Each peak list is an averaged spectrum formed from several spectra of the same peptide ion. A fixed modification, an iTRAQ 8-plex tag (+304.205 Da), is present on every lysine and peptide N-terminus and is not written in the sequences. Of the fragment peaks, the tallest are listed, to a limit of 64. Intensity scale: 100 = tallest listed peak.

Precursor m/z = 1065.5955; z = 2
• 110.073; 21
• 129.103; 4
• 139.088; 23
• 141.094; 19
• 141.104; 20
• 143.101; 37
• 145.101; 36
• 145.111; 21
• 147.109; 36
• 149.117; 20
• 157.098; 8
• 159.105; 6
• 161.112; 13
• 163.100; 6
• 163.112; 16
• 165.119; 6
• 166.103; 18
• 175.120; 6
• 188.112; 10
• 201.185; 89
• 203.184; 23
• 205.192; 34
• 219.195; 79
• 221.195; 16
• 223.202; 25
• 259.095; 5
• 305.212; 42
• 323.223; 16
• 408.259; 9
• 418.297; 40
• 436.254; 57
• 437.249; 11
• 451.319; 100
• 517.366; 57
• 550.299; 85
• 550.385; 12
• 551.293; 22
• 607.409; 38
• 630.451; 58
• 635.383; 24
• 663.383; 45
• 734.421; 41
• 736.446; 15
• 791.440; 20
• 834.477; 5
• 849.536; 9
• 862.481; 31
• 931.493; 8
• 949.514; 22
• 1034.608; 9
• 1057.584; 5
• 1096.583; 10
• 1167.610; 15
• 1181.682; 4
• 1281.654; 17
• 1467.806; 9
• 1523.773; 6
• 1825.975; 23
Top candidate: MNIAGASFANIEGVK
Reliability: confident, 99%
Modified residues: only the fixed ones; Monoisotopic mass: 2129.1764 Da; Cleavages seen: 14 of 14; Protein match: Selenide, water dikinase (selD, P16456); Residues: 209-223; Protein's organism: Escherichia coli; Order not fixed by the main ion series: none
Fragment matches:
• 110.073; 21 none
• 129.103; 4 internal GV-CO
• 139.088; 23 none
• 141.094; 19 none
• 141.104; 20 none
• 143.101; 37 none
• 145.101; 36 none
• 145.111; 21 none
• 147.109; 36 none
• 149.117; 20 none
• 157.098; 8 internal GV
• 159.105; 6 none
• 161.112; 13 none
• 163.100; 6 none
• 163.112; 16 none
• 165.119; 6 none
• 166.103; 18 none
• 175.120; 6 none
• 188.112; 10 none
• 201.185; 89 none
• 203.184; 23 none
• 205.192; 34 none
• 219.195; 79 none
• 221.195; 16 none
• 223.202; 25 none
• 259.095; 5 none
• 305.212; 42 tag ion
• 323.223; 16 none
• 408.259; 9 a1+
• 418.297; 40 none
• 436.254; 57 b1+
• 437.249; 11 b1+ 13C
• 451.319; 100 y1+
• 517.366; 57 none
• 550.299; 85 b2+
• 550.385; 12 y2+
• 551.293; 22 b2+ 13C
• 607.409; 38 y3+
• 630.451; 58 none
• 635.383; 24 a3+
• 663.383; 45 b3+
• 734.421; 41 b4+
• 736.446; 15 y4+
• 791.440; 20 b5+
• 834.477; 5 a6+
• 849.536; 9 y5+
• 862.481; 31 b6+
• 931.493; 8 b7-H2O+
• 949.514; 22 b7+
• 1034.608; 9 y7+
• 1057.584; 5 none
• 1096.583; 10 b8+
• 1167.610; 15 b9+
• 1181.682; 4 y8+
• 1281.654; 17 b10+
• 1467.806; 9 y12+
• 1523.773; 6 b12+
• 1825.975; 23 none

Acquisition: In terms of species, the sample is from Escherichia coli. The technique used to fragment the peptides was HCD.